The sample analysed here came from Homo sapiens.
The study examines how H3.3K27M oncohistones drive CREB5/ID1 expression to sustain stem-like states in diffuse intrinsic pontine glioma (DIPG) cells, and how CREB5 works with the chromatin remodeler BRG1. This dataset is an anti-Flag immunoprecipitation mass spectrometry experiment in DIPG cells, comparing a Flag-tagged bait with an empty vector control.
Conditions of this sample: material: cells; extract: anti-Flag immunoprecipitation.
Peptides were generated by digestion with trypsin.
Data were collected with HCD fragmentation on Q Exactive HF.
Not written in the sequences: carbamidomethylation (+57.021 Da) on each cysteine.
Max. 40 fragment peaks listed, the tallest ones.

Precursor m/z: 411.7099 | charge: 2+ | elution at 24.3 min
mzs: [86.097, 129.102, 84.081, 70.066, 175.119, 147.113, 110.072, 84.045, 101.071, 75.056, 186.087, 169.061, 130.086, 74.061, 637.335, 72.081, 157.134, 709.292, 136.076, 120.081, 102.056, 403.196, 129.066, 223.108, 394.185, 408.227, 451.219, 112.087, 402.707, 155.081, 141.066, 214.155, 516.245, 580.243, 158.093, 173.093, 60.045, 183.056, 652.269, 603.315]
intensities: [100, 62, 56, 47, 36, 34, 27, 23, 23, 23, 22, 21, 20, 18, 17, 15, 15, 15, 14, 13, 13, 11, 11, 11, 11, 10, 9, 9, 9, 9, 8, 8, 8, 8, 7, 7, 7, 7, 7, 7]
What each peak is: 147.113 [y1 +K], 408.227 [y3 +NF], 637.335 [y5 +TQ], 186.087 [b2 +GQ], 129.102 [y1-18], 130.086 [y1-17], 169.061 [b2-17], 158.093 [a2], 402.707 [precursor-18^2+], 403.196 [precursor-17^2+], 74.061 [imm(T)], 84.045 [imm(Q-17)], 84.081 [imm(K-17)], 101.071 [imm(Q)], 120.081 [imm(F)]
Plausible peptides:
1) GQTQNFK, leaning, 70%
Precursor neutral mass: 821.405 Da